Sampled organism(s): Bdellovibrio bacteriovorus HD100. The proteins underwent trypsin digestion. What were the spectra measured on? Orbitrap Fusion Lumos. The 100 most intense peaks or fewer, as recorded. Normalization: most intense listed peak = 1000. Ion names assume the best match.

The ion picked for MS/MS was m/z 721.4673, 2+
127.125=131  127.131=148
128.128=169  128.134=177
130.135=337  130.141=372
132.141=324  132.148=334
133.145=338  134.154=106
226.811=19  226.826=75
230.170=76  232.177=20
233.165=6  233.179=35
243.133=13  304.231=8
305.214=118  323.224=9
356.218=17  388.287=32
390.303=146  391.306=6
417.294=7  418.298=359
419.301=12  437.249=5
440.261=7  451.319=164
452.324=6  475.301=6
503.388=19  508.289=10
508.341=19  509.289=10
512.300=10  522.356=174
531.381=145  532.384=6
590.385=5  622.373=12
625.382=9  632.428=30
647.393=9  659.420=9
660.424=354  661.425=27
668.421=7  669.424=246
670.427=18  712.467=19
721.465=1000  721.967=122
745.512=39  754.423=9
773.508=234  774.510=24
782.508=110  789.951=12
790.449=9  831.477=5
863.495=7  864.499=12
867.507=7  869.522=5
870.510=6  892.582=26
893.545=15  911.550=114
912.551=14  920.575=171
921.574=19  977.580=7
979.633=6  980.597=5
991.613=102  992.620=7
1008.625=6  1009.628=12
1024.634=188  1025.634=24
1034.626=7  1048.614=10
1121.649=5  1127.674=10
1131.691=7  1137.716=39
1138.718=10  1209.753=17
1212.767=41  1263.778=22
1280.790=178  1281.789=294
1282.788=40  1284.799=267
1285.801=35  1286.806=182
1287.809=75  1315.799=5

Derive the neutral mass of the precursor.
1440.920 Da, where the mass equals 2 times (m/z − 1.00728).

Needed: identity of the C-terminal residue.
K, that is, lysine.

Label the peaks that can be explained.
451.319 y1 +K(tmtpro) | 522.356 y2 +A | 669.424 y3 +F | 782.508 y4 +I | 911.550 y5 +E | 1024.634 y6 +I | 418.298 b1 +(tmtpro)-I | 531.381 b2 +I | 660.424 b3 +E | 773.508 b4 +I | 920.575 b5 +F | 991.613 b6 +A | 893.545 y5-H2O | 390.303 a1 | 503.388 a2 | 632.428 a3 | 745.512 a4 | 892.582 a5 | 712.467 p-H2O²⁺ | 721.465 p²⁺ | 243.133 IE internal | 356.218 IEI internal | 305.214 whole tag | 127.125 reporter | 127.131 reporter | 128.128 reporter | 128.134 reporter | 130.135 reporter | 130.141 reporter | 132.141 reporter | 132.148 reporter | 133.145 reporter | 134.154 reporter | 391.306 a1 isotope | 419.301 b1 isotope | 452.324 y1 isotope | 532.384 b2 isotope | 661.425 b3 isotope | 670.427 y3 isotope | 721.967 p²⁺ isotope | 774.510 b4 isotope | 912.551 y5 isotope | 921.574 b5 isotope | 992.620 b6 isotope | 1025.634 y6 isotope

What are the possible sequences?
(tmtpro)-IIEIFAK(tmtpro)
Confidence: almost certain

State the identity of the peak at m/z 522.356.
m/z 522.356 corresponds to y2, i.e. the last 2 residues (AK), charge 1+.